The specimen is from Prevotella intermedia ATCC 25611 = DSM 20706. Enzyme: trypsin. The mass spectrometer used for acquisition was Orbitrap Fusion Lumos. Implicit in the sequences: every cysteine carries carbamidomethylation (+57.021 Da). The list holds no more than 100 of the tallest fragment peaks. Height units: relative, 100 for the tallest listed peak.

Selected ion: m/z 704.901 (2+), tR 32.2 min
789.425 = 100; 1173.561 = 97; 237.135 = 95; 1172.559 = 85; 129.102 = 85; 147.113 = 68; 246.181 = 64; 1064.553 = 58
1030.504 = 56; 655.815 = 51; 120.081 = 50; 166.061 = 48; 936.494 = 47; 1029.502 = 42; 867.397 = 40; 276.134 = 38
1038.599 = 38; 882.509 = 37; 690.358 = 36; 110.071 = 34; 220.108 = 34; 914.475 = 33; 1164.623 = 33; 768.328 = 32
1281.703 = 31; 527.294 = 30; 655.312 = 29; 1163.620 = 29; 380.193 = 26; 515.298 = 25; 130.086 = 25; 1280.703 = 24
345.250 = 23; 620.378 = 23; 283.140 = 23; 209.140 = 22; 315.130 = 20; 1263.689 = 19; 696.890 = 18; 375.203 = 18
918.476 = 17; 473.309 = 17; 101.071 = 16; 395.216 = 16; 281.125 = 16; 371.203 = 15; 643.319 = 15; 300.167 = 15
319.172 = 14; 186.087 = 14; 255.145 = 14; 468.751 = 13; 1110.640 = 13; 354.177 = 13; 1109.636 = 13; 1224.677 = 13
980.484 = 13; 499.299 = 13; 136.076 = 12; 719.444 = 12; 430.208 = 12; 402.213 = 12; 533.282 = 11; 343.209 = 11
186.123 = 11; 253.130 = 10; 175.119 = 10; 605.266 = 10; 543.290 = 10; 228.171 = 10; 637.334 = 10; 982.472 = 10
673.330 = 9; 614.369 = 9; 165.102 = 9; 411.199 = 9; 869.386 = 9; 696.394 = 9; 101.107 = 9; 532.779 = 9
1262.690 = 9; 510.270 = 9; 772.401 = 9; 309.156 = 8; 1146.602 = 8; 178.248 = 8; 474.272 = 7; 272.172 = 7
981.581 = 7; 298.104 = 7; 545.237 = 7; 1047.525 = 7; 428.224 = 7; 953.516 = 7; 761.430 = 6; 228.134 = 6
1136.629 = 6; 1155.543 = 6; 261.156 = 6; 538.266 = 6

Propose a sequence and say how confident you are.
KGNAGVYVFQVVK, 0.99

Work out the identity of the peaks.
789.425 is b8, 129.102 is y1-H2O, 147.113 is y1, 246.181 is y2, 1064.553 is b10, 120.081 is imm. F, 936.494 is b9, 276.134 is int. FQ, 1038.599 is y9, 882.509 is y7, 690.358 is b7, 1164.623 is b11 isotope, 1281.703 is y12 isotope, 527.294 is b6, 1163.620 is b11, 130.086 is y1-NH3, 1280.703 is y12, 345.250 is y3, 620.378 is y5, 283.140 is b3-NH3, 375.203 is int. VFQ, 918.476 is b9-H2O, 473.309 is y4, 101.071 is imm. Q, 395.216 is b8^2+, 371.203 is b4, 300.167 is b3, 186.087 is int. NA, 255.145 is b6-H2O^2+, 468.751 is b9^2+, 1110.640 is y10 isotope, 354.177 is b4-NH3, 1109.636 is y10, 499.299 is a6, 136.076 is imm. Y, 719.444 is y6, 533.282 is b10^2+ isotope, 343.209 is a4, 186.123 is b2, 228.171 is y2-H2O, 673.330 is b7-NH3, 411.199 is b5-NH3, 696.394 is prec-NH3^2+, 101.107 is a1, 532.779 is b10^2+, 1262.690 is b12, 510.270 is b6-NH3, 772.401 is b8-NH3, 1146.602 is b11-NH3, 474.272 is int. VFQV, 272.172 is a3, 981.581 is y8, 1047.525 is b10-NH3, 428.224 is b5, 761.430 is a8, 228.134 is int. QV, 538.266 is int. YVFQ